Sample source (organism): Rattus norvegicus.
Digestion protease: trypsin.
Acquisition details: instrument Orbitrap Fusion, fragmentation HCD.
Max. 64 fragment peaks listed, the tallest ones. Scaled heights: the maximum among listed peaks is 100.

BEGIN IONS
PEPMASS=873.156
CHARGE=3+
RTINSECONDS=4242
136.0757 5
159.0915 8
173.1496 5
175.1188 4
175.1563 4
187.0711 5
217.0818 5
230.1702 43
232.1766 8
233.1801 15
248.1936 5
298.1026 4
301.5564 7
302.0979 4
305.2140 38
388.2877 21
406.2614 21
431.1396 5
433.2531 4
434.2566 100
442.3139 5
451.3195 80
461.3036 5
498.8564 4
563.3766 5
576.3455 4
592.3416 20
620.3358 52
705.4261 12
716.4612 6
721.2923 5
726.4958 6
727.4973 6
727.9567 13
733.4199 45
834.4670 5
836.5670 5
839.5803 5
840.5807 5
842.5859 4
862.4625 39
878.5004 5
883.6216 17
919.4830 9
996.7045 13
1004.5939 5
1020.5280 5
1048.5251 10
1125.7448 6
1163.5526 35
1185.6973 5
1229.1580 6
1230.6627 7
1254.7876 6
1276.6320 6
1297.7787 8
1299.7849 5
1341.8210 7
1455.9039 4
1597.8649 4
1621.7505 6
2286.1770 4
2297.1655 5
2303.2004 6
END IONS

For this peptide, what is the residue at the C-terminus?
Lysine (K)

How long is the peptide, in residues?
It has 14 residues.

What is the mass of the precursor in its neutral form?
The neutral mass is 2616.446 Da, from (m/z − 1.00728) × 3.

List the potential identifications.
(+304.21)-EWLEGEDLSEELK(+304.21)K(+304.21)
Match confidence: 99%
Lower-ranked matches: nothing close

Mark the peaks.
159.0915 imm W
187.0711 int EG
217.0818 int SE
302.0979 int GED
305.2140 whole tag
406.2614 a1
431.1396 int EGED
434.2566 b1
442.3139 y2^2
451.3195 y1
498.8564 y3^2
563.3766 y4^2
592.3416 a2
620.3358 b2
705.4261 a3
727.9567 y7^2
733.4199 b3
834.4670 a4
862.4625 b4
878.5004 y10^2
883.6216 y2
919.4830 b5
996.7045 y3
1020.5280 a6
1048.5251 b6
1125.7448 y4
1163.5526 b7
1254.7876 y5
1276.6320 b8
1341.8210 y6
1621.7505 b11

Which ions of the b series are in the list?
b1, b2, b3, b4, b5, b6, b7, b8 and b11.

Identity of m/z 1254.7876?
Ion: y5. m/z: 1254.7876. Corresponds to the last 5 residues (EELKK), charge 1+.